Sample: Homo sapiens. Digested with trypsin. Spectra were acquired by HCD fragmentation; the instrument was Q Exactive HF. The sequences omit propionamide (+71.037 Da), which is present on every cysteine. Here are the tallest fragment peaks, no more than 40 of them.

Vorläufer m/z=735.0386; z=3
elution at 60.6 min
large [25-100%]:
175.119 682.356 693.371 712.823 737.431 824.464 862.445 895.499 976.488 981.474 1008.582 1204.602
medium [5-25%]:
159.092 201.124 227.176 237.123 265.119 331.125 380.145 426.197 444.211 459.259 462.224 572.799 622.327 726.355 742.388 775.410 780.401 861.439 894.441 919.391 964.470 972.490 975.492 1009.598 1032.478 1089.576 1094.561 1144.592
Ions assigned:
immonium W: 159.092
y2-NH3: 201.124
y5: 459.259
y7: 693.371
y8: 780.401
y9: 894.441
y10: 981.474
y11: 1094.561
b9-H2O: 1204.602
Sequence: KKQDLYM[Oxidation]WLSNSPHGPSAK
Confidence in the match: 0.90
Bond coverage: 6 of 18 | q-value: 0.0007 | Source protein: Ribosome biogenesis protein BRX1 homolog (BRIX1, Q8TDN6) | Position in protein: 122-140 | Organism: Homo sapiens